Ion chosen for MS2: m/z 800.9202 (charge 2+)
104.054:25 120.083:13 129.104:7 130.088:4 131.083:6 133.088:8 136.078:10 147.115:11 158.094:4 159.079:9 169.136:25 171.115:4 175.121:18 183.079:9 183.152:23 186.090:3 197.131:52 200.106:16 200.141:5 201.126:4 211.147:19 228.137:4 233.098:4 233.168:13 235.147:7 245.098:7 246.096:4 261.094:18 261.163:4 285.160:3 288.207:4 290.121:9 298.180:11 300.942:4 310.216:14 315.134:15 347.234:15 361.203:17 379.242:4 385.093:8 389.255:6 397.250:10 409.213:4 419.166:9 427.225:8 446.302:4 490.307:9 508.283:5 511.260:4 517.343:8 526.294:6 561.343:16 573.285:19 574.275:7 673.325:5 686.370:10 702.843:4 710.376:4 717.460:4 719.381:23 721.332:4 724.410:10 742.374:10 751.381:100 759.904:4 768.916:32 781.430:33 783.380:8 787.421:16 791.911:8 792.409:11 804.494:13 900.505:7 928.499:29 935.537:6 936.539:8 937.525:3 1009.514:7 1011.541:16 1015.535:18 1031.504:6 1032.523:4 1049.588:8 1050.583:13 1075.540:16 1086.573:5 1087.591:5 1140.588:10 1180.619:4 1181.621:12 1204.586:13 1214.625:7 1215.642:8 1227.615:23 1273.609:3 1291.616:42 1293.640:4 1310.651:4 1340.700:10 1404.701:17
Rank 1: VPLSEM[Oxidation]FGYATTLR
Confidence: 99%
Error: +18.2 ppm; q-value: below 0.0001; Observed mass: 1599.826 Da; Order not shown by the fragments: none
Peak annotations: 104.054 imm. M | 120.083 imm. F | 136.078 imm. Y | 158.094 y1-NH3 | 169.136 a2 | 175.121 y1 | 183.152 PL-CO internal | 197.131 b2 | 201.126 LS internal | 211.147 PL internal | 288.207 y2 | 298.180 PLS internal | 310.216 b3 | 379.242 b4-H2O | 389.255 y3 | 397.250 b4 | 427.225 PLSE internal | 490.307 y4 | 508.283 b5-H2O | 526.294 b5 | 561.343 y5 | 673.325 b6 | 719.381 y13-CH4SO²⁺ | 721.332 PLSEM[Oxidation]F internal | 724.410 y6 | 742.374 y13-H2O²⁺ | 751.381 y13²⁺ | 768.916 parent-CH4SO²⁺ | 781.430 y7 | 791.911 parent-H2O²⁺ | 792.409 parent-NH3²⁺ | 928.499 y8 | 1011.541 y9-CH4SO | 1075.540 y9 | 1140.588 y10-CH4SO | 1204.586 y10 | 1227.615 y11-CH4SO | 1273.609 y11-H2O | 1291.616 y11 | 1340.700 y12-CH4SO | 1404.701 y12
Probable second peptide in the scan: SAMEMNMSTVAVTVK [z=2] - 147.115 y1 | 159.079 b2 | 290.121 b3 | 347.234 y3 | 419.166 b4 | 446.302 y4 | 517.343 y5 | 717.460 y7 | 804.494 y8 | 935.537 y9 | 1180.619 y11

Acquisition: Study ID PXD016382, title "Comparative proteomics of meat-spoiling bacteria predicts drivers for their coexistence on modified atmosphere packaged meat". Conditions of this sample: material: bacterial cells; medium: meat simulation medium; time: exponential growth phase. The peptides come from proteins digested with trypsin. Spectra were recorded on Q Exactive HF-X using HCD fragmentation.